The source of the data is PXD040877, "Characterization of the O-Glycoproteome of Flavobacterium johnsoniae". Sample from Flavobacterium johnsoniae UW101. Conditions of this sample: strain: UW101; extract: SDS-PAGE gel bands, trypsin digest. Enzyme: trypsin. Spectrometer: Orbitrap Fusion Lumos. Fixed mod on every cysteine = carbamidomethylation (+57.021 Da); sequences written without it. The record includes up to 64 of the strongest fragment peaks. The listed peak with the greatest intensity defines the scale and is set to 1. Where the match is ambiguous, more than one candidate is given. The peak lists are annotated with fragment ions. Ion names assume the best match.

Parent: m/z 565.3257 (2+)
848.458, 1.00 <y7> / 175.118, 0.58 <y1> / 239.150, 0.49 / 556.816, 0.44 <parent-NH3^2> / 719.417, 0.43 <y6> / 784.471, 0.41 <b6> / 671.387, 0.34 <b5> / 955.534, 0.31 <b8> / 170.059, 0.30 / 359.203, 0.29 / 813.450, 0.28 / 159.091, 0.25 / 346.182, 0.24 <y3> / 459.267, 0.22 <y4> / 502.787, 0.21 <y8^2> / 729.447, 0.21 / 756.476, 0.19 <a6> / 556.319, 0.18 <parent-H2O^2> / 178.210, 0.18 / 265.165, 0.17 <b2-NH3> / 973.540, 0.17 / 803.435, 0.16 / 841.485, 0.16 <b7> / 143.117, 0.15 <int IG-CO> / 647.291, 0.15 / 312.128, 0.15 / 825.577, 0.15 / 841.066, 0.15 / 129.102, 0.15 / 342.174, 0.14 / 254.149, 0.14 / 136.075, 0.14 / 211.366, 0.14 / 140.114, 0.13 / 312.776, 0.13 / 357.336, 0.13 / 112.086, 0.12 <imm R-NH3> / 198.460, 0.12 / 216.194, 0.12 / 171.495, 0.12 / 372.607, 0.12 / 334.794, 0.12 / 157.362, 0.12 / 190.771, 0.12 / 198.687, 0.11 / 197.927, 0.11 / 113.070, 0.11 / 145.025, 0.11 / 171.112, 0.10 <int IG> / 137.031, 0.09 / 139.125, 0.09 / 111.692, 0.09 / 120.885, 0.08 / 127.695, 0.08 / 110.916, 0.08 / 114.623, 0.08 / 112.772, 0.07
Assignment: (+26)-VREFIIGNR [80%]